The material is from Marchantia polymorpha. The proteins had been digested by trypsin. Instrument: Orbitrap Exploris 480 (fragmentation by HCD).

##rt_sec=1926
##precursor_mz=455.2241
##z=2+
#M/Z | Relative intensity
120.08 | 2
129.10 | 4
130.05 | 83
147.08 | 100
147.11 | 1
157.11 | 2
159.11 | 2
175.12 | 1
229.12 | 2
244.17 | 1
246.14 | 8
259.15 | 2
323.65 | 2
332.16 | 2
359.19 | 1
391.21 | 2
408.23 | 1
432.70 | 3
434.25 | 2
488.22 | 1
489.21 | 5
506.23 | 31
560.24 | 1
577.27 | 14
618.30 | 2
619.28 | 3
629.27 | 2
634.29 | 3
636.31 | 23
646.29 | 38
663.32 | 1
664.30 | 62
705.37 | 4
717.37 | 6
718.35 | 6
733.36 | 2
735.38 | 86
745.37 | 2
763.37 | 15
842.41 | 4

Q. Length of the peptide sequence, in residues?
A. It contains 8 residues.

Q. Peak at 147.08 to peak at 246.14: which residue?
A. Delta = 99.06; match: valine (V) (residue mass 99.07).

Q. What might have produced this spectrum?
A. RFSDASVQ
Assignment confidence: almost certain, 99%

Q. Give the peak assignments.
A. 120.08 = Imm-F | 130.05 = y(1)-17 | 147.08 = y(1) | 229.12 = y(2)-17 | 246.14 = y(2) | 323.65 = b(6)-18^2 | 391.21 = b(3) | 488.22 = b(4)-18 | 489.21 = b(4)-17 | 506.23 = b(4) | 560.24 = b(5)-17 | 577.27 = b(5) | 636.31 = a(6) | 646.29 = b(6)-18 | 664.30 = b(6) | 735.38 = a(7) | 745.37 = b(7)-18 | 763.37 = b(7)